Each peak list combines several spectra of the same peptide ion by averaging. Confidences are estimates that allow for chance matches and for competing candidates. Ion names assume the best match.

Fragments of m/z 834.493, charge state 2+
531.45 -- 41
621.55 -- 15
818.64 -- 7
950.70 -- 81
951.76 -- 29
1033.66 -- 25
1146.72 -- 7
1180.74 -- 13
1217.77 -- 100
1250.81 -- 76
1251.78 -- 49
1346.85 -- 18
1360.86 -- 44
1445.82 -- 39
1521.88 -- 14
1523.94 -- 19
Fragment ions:
- y3 +AVK(itraq8), 621.55
- y6 +IDT, 950.70
- y9 +AND, 1250.81
- b9, 1217.77
- y6 13C, 951.76
- y9 13C, 1251.78
Plausible peptides:
* (itraq8)-LANDIDTAVK(itraq8) (confidence 0.90)
Chemical formula: C59[13C]14H126N18[15N]2O23
Theoretical neutral mass: 1666.9715 Da
Share of listed intensity explained: 61%
Source protein: ATP-dependent zinc metalloprotease FTSH 8, chloroplastic (FTSH8, Q8W585)

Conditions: The origin of the sample is Arabidopsis thaliana. The method of fragmentation was CID. Fragments were measured at unit resolution, so match them within 0.5 m/z.